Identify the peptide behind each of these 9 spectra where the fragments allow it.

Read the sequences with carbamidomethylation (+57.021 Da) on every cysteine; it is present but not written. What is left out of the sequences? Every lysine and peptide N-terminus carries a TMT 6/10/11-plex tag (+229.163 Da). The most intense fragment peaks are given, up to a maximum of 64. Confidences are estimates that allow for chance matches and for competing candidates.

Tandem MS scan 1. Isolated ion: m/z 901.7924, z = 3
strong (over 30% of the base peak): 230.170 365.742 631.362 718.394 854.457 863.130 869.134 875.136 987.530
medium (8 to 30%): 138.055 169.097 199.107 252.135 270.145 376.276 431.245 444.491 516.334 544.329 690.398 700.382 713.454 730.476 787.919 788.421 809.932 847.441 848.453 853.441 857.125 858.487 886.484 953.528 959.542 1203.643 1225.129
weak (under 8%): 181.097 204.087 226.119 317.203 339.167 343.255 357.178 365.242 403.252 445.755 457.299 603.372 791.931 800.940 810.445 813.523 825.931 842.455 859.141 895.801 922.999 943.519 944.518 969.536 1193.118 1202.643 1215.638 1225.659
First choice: SNISSPATPTASSSSSTT[Phospho]PTRK - 0.45; SNISSPATPTAS[Phospho]SSSSTTPTRK - 0.05; SNISSPATPTASS[Phospho]SSSTTPTRK - 0.05; SNISSPATPTASSSS[Phospho]STTPTRK - 0.05; another sequence or form - 0.40
Observed mass: 2702.355 Da
Ions assigned (best match): 169.097 is internal-PA; 181.097 is internal-TP-H2O; 199.107 is internal-TP; 230.170 is whole tag; 252.135 is internal-PAT-H2O; 270.145 is internal-PAT; 317.203 is b1; 357.178 is internal-SPAT; 365.742 is y4(2+); 376.276 is y1; 403.252 is a2; 431.245 is b2; 516.334 is a3; 544.329 is b3; 631.362 is b4; 690.398 is a5; 700.382 is b5-H2O; 713.454 is y4-NH3; 718.394 is b5; 730.476 is y4; 809.932 is y14-H3PO4(2+); 858.487 is a7; 869.134 is precursor-H3PO4(3+); 886.484 is b7; 959.542 is a8; 987.530 is b8

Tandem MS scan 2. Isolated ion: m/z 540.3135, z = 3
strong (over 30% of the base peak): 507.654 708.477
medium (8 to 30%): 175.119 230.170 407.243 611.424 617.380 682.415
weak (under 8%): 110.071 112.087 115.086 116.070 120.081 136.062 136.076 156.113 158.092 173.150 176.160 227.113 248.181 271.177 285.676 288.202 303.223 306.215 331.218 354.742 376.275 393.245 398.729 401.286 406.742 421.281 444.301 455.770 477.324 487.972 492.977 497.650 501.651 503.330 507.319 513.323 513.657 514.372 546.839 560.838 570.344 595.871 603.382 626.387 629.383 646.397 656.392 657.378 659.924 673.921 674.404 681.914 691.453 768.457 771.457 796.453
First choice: TLS[Phospho]GSRPPLLLR - 0.85; TLSGS[Phospho]RPPLLLR - 0.10
Theoretical neutral mass: 1617.9170 Da; Error: +1.0 ppm; Observed mass: 1617.919 Da
Ions assigned (best match): 112.087 is Imm-R-NH3; 158.092 is y1-NH3; 175.119 is y1; 230.170 is whole tag; 271.177 is y2-NH3; 288.202 is y2; 303.223 is a1; 306.215 is y5(2+); 331.218 is b1; 354.742 is y6(2+); 401.286 is y3; 407.243 is b6-H3PO4(2+); 421.281 is internal-PPLL; 444.301 is b2; 455.770 is b7-H3PO4(2+); 507.654 is precursor-H3PO4(3+); 513.323 is b3-H3PO4; 514.372 is y4; 560.838 is b9-H3PO4(2+); 570.344 is b4-H3PO4; 595.871 is y11-H3PO4(2+); 611.424 is y5; 617.380 is b10-H3PO4(2+); 657.378 is b5-H3PO4; 673.921 is b11-H3PO4(2+); 691.453 is y6-NH3; 708.477 is y6

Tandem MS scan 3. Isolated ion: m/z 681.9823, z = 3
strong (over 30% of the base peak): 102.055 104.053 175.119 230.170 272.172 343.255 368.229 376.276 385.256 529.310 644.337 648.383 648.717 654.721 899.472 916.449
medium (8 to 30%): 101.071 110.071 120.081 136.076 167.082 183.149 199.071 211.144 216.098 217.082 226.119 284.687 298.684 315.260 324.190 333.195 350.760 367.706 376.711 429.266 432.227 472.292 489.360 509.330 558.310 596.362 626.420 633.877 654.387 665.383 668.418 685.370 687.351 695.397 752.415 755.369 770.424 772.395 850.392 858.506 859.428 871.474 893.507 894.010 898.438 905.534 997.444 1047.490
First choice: LPS[Phospho]SSSEMGSQDGSPLR - 0.65; LPSS[Phospho]SSEMGSQDGSPLR - 0.30
Observed mass: 2042.925 Da
Ions assigned (best match): 101.071 is Imm-Q; 102.055 is Imm-E; 104.053 is Imm-M; 175.119 is y1; 183.149 is internal-PL-CO; 199.071 is internal-SE-H2O; 211.144 is internal-PL; 216.098 is internal-SQ; 217.082 is internal-SE; 230.170 is whole tag; 315.260 is a1; 343.255 is b1; 368.229 is y3-NH3; 385.256 is y3; 472.292 is y4; 509.330 is b3-H3PO4; 529.310 is y5; 596.362 is b4-H3PO4; 644.337 is y6; 755.369 is y7-NH3; 770.424 is b6-H3PO4; 772.395 is y7; 850.392 is b6-H2O; 859.428 is y8; 898.438 is y9-H2O; 899.472 is b7-H3PO4; 916.449 is y9; 997.444 is b7; 1047.490 is y10

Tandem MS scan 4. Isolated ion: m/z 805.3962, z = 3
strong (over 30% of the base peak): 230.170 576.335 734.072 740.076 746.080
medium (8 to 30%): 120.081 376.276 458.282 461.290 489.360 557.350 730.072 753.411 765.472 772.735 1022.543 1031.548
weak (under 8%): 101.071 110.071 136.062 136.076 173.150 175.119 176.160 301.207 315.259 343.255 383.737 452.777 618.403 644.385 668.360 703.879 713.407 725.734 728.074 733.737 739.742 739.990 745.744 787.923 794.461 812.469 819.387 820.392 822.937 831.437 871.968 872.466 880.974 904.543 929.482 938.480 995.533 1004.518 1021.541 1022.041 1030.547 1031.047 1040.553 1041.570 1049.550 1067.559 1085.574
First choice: LDVSS[Phospho]VAS[Phospho]DTERFELK - 0.90
Theoretical neutral mass: 2413.1585 Da; Error: +3.4 ppm; Observed mass: 2413.167 Da
Ions assigned: 120.081 is Imm-F; 230.170 is whole tag; 315.259 is a1; 343.255 is b1; 376.276 is y1; 452.777 is y5-NH3(2+); 458.282 is b2; 461.290 is y5(2+); 489.360 is y2; 557.350 is b3; 576.335 is y7(2+); 618.403 is y3; 644.385 is b4; 668.360 is y9-H3PO4(2+); 703.879 is y10-H3PO4(2+); 713.407 is b5-H3PO4; 753.411 is y11-H3PO4(2+); 765.472 is y4; 772.735 is precursor-H3PO4(3+); 812.469 is b6-H3PO4; 904.543 is y5-NH3

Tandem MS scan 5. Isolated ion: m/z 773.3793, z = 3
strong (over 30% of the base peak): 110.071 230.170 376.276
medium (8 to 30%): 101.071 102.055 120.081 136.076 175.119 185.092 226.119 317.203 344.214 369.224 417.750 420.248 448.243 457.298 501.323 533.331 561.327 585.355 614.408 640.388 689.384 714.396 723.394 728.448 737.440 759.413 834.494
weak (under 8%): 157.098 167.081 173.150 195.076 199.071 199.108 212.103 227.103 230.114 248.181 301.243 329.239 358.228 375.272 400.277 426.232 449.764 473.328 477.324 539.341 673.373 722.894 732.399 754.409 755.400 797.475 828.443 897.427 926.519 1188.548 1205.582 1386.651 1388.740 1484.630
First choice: VATLNS[Phospho]EEESDPPTYK - 0.80; VATLNSEEES[Phospho]DPPTYK - 0.15
Observed mass: 2317.116 Da
Ions assigned (best match): 102.055 is Imm-E; 136.076 is Imm-Y; 230.170 is whole tag; 301.243 is a1; 329.239 is b1; 369.224 is y4(2+); 376.276 is y1; 400.277 is b2; 417.750 is y5(2+); 473.328 is a3; 501.323 is b3; 539.341 is y2; 614.408 is b4; 640.388 is y3; 728.448 is b5; 737.440 is y4; 797.475 is b6-H3PO4; 834.494 is y5; 926.519 is b7-H3PO4; 1386.651 is b11-H3PO4; 1484.630 is b11

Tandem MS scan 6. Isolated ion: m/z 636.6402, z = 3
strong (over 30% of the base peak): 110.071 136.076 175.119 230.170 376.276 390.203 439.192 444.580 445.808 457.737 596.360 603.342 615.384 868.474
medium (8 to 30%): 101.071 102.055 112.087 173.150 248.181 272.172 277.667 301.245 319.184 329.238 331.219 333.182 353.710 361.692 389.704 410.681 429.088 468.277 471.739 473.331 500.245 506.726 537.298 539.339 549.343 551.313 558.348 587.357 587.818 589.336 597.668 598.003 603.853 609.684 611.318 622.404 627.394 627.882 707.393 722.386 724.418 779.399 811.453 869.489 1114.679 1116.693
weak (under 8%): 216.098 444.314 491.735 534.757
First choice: THS[Phospho]QGGYGSQGYK - 0.99
Theoretical neutral mass: 1906.8980 Da; Error: +0.4 ppm; Observed mass: 1906.899 Da
Ions assigned: 101.071 is Imm-Q; 110.071 is Imm-H; 136.076 is Imm-Y; 216.098 is internal-SQ; 230.170 is whole tag; 331.219 is b1; 333.182 is b4-H3PO4(2+); 361.692 is b5-H3PO4(2+); 376.276 is y1; 390.203 is b6-H3PO4(2+); 410.681 is b5(2+); 439.192 is b6(2+); 468.277 is b2; 471.739 is b7-H3PO4(2+); 500.245 is b8-H3PO4(2+); 537.298 is b3-H3PO4; 539.339 is y2; 596.360 is y3; 707.393 is y4-NH3; 724.418 is y4; 779.399 is b6-H3PO4; 811.453 is y5; 868.474 is y6

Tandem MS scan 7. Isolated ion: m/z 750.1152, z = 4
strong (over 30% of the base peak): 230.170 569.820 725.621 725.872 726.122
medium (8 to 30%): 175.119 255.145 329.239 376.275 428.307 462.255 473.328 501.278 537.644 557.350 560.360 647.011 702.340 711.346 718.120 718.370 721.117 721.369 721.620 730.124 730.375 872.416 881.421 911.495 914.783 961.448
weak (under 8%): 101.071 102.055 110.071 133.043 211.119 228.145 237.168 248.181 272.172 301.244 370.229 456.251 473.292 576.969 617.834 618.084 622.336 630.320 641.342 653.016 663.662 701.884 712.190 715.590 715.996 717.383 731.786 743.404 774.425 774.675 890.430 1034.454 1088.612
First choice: VVECEDGSS[Phospho]DKDARPALETQPR - 0.50; VVECEDGS[Phospho]SDKDARPALETQPR - 0.50
Observed mass: 2996.432 Da
Ions assigned (best match): 101.071 is Imm-Q; 102.055 is Imm-E; 133.043 is Imm-C(cam); 175.119 is y1; 230.170 is whole tag; 255.145 is y2-NH3; 272.172 is y2; 301.244 is a1; 329.239 is b1; 428.307 is b2; 456.251 is y8(2+); 501.278 is y4; 537.644 is y12(3+); 557.350 is b3; 569.820 is y10(2+); 630.320 is y5; 717.383 is b4; 725.621 is precursor-H3PO4(4+); 725.872 is precursor-H3PO4(4+) isotope; 726.122 is precursor-H3PO4(4+) 2nd isotope; 743.404 is y6; 881.421 is b12-H3PO4(2+); 911.495 is y8; 961.448 is b6

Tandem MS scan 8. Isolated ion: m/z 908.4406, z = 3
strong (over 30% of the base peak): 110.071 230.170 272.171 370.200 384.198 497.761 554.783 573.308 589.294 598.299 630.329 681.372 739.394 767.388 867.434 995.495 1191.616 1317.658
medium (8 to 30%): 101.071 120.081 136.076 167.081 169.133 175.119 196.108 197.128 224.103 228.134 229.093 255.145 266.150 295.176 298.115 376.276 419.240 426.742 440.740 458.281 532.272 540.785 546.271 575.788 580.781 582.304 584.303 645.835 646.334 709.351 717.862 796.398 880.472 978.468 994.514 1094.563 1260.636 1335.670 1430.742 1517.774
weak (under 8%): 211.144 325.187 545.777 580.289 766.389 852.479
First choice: LDDGHLNNSLGS[Phospho]PVQADVYFPR - 0.98
Theoretical neutral mass: 2722.2955 Da; Error: +1.6 ppm; Observed mass: 2722.300 Da
Ions assigned: 101.071 is Imm-Q; 110.071 is Imm-H; 120.081 is Imm-F; 136.076 is Imm-Y; 169.133 is internal-PV-CO; 175.119 is y1; 197.128 is internal-PV; 228.134 is internal-LN; 229.093 is internal-NN; 230.170 is whole tag; 255.145 is y2-NH3; 272.171 is y2; 325.187 is internal-PVQ; 384.198 is b5(2+); 419.240 is y3; 440.740 is b6(2+); 458.281 is b2; 497.761 is b7(2+); 545.777 is b8-H2O(2+); 546.271 is b8-NH3(2+); 554.783 is b8(2+); 573.308 is b3; 582.304 is y4; 589.294 is b9-H2O(2+); 598.299 is b9(2+); 630.329 is b4; 645.835 is b10-H2O(2+); 646.334 is b10-H2O(2+) isotope; 681.372 is y5; 717.862 is b12-H3PO4(2+); 739.394 is a5; 766.389 is b13-H3PO4(2+); 767.388 is b5; 796.398 is y6; 852.479 is a6; 867.434 is y7; 880.472 is b6; 978.468 is y8-NH3; 994.514 is b7; 995.495 is y8; 1094.563 is y9; 1191.616 is y10; 1260.636 is y11-H3PO4; 1317.658 is y12-H3PO4; 1430.742 is y13-H3PO4; 1517.774 is y14-H3PO4

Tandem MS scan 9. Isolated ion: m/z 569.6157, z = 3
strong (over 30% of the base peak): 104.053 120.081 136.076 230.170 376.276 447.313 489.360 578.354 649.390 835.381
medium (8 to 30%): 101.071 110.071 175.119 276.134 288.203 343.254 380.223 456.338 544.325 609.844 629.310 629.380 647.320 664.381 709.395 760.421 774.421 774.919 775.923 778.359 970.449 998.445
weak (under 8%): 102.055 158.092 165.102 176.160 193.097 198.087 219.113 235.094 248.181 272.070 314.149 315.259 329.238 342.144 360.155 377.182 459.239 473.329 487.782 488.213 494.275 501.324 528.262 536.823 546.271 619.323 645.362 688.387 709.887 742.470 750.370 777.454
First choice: DNSTMGYMMAK - 0.99
Theoretical neutral mass: 1705.8243 Da; Error: +0.6 ppm; Observed mass: 1705.825 Da
Ions assigned: 104.053 is Imm-M; 136.076 is Imm-Y; 230.170 is whole tag; 376.276 is y1; 447.313 is y2; 459.239 is b2; 528.262 is b3-H2O; 546.271 is b3; 578.354 is y3; 619.323 is a4; 629.310 is b4-H2O; 647.320 is b4; 709.395 is y4; 750.370 is a5; 778.359 is b5; 835.381 is b6; 970.449 is a7; 998.445 is b7

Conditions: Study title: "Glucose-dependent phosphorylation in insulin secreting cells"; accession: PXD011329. The sample was prepared from Rattus norvegicus. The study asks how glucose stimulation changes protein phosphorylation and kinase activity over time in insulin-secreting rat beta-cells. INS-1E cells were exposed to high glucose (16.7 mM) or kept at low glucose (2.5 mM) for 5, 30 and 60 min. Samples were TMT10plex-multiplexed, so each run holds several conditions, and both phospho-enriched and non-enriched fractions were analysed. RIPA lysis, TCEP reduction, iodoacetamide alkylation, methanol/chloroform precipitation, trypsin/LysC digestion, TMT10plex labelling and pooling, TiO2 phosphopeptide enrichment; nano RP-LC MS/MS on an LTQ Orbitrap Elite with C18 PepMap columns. Protein digestion was performed with trypsin. The peptides were measured on LTQ Orbitrap Elite.